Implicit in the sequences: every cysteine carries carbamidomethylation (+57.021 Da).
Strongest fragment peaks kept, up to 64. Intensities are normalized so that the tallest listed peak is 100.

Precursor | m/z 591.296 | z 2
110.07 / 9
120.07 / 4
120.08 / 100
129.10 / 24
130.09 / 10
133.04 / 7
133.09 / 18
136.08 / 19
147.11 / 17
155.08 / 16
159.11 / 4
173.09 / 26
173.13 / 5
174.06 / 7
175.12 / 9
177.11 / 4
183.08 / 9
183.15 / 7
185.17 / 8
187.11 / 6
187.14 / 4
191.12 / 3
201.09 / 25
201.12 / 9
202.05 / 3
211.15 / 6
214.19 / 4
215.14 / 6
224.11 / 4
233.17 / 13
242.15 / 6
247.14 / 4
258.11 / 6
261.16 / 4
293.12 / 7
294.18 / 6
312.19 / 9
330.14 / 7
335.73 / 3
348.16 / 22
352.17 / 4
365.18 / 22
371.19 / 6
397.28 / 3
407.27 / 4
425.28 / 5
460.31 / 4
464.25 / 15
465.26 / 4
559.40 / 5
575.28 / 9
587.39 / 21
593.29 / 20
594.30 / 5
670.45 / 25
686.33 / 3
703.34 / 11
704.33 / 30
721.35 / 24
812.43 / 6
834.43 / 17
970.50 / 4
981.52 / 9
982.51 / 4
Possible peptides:
* EAFLQEVW(diox)K	fairly confident
PTMs: dioxidation on W8; Chemical formula: C55H80N12O17; Monoisotopic mass: 1180.5764 Da; Intensity explained: 59%; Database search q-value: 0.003; Organism: Homo sapiens; Measured neutral mass: 1180.577 Da; Order not fixed by the main ion series: E1-A2
Ion assignments:
120.08  immonium F
704.33  y5-NH3+
173.09  a2+
201.09  b2+
721.35  y5+
129.10  y1-H2O+
348.16  b3+
365.18  y2+
593.29  y4+
834.43  y6+
147.11  y1+
464.25  y3+
233.17  int(FL-CO)
703.34  y5-H2O+
130.09  y1-NH3+
183.08  b2-H2O+
575.28  y4-H2O+
330.14  b3-H2O+
258.11  int(QE)
371.19  int(LQE)
242.15  int(LQ)
261.16  int(FL)
352.17  y5-H2O++

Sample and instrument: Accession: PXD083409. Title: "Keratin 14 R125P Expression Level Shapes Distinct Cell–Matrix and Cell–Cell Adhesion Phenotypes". Organism of origin: Homo sapiens. The sample: material: integrin adhesion complexes from keratinocytes; time: 72 h culture; extract: DTBP-crosslinked integrin adhesion complex isolation, in-gel trypsin digestion. Proteolysis was carried out with trypsin. Analysis was carried out on Q Exactive HF.